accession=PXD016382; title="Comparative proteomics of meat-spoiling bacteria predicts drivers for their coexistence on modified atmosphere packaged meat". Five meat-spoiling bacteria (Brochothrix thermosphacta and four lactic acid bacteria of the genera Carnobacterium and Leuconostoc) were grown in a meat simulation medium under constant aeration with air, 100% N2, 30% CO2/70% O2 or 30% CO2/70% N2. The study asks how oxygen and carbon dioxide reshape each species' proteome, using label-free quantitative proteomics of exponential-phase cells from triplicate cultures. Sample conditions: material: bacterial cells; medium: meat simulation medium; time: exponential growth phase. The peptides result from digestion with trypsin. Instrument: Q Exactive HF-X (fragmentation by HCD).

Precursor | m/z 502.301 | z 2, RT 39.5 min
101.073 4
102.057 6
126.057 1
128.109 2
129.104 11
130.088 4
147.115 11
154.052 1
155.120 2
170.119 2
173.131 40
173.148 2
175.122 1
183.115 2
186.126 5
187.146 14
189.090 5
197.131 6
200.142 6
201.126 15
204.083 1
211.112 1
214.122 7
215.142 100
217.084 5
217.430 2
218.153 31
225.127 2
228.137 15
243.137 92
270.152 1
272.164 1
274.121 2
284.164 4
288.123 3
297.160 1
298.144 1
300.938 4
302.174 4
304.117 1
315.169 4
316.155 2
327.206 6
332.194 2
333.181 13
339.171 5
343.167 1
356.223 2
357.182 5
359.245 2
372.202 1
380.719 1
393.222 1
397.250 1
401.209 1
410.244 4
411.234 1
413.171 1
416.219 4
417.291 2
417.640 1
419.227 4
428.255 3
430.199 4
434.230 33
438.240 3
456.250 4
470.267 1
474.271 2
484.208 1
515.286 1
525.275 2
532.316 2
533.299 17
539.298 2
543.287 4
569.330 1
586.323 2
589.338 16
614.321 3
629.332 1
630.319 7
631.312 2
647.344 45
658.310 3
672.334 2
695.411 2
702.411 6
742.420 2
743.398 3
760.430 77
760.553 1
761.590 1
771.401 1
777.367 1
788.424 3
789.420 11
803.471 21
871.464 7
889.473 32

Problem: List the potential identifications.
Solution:
1. TVTLGLSNAK 99%

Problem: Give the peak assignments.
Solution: a2 at 173.131, y2 at 218.153, y8 at 803.471, y6 at 589.338, b2 at 201.126, y1-18 at 129.104, y1 at 147.115, y2-18 at 200.142, b3-18 at 284.164, y4 at 419.227, y1-17 at 130.088, y3-17 at 315.169, b3 at 302.174, b2-18 at 183.115, y5 at 532.316, y3 at 332.194, y5-17 at 515.286, b4-18 at 397.250, int(TLG) at 272.164
Probable second peptide in the scan: IEINVTDAK [z=2] - b2 at 243.137, y3 at 333.181, b3 at 356.223, y4 at 434.230, b4 at 470.267, y5 at 533.299, y6 at 647.344, y7 at 760.430, y8 at 889.473